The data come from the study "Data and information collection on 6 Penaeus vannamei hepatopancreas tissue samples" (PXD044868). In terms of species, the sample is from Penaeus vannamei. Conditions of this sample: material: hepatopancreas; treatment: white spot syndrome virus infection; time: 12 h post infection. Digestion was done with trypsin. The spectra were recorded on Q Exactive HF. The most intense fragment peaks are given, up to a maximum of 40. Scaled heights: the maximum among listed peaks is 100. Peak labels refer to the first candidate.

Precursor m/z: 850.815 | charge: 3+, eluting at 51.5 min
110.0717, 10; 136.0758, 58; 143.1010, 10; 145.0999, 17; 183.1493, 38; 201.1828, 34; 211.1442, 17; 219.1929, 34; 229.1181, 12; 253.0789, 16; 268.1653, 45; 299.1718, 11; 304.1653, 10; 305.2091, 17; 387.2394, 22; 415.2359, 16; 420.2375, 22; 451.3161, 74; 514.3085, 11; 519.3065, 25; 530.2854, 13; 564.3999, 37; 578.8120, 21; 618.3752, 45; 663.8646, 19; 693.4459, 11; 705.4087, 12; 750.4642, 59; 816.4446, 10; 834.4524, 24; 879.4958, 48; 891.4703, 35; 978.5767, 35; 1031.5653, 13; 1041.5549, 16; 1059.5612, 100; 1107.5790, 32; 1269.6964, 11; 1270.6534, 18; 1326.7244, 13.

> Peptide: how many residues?
Residue count: 19.

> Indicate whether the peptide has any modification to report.
Yes. Mods: an iTRAQ 8-plex tag on the N-terminus and an iTRAQ 8-plex tag on K19.

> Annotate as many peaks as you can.
  1059.5612 b8
  451.3161 y1
  750.4642 y4
  879.4958 y5
  268.1653 internal PIG
  618.3752 b3
  183.1493 internal PI-CO
  564.3999 y2
  891.4703 b6
  978.5767 y6
  519.3065 b2
  834.4524 b5
  420.2375 b1
  211.1442 internal PI
  415.2359 internal PIGF
  1041.5549 b8-H2O
  1031.5653 a8
  1326.7244 b11
  705.4087 b4
  229.1181 internal VE
  1269.6964 b10
  693.4459 y3
  304.1653 internal GFV
  816.4446 b5-H2O

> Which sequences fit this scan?
[iTRAQ8plex]-DVVSEGPAPIGFVVEGEIK[iTRAQ8plex]
Confidence: firm

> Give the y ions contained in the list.
y1, y2, y3, y4, y5 and y6.

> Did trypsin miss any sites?
None present.